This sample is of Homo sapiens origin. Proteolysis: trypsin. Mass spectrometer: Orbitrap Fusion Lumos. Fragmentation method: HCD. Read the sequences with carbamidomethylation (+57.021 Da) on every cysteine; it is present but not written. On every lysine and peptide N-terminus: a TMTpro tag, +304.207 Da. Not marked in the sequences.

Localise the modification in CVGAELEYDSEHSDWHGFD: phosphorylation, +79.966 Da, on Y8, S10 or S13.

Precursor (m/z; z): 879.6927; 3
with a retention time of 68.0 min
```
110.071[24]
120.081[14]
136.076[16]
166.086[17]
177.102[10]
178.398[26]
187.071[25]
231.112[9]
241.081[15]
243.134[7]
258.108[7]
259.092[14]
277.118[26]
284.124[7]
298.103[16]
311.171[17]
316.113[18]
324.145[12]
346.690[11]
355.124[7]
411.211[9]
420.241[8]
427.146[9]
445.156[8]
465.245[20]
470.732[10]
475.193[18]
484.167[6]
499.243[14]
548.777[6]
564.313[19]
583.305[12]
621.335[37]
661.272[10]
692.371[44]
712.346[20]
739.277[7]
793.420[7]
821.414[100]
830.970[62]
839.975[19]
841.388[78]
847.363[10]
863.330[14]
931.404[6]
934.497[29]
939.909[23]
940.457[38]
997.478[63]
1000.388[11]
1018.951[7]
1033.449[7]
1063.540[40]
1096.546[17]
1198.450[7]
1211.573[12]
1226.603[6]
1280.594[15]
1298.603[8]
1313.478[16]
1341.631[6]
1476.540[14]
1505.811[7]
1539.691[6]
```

S10, not Y8, is consistent with b8 at 1226.603 and b9 at 1341.631. Checked against y7 at 863.330 and y8 at 1000.388: S10 fits, no fit for S13. Modified at S10: CVGAELEYDS[Phospho]EHSDWHGFD.

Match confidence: confident, 99%
Interpreted peaks: imm(H) 110.071; imm(F) 120.081; imm(Y) 136.076; EL internal 243.134; GAE internal 258.108; WH internal 324.145; b1 465.245; y4 475.193; b2 564.313; b3 621.335; y5 661.272; b4 692.371; a5 793.420; b5 821.414; y7 863.330; b6 934.497; b14-H3PO4^2 939.909; y8 1000.388; b7 1063.540; y10-H3PO4 1198.450; b8 1226.603; y11-H3PO4 1313.478; b9 1341.631; y12-H3PO4 1476.540; b11-H3PO4 1539.691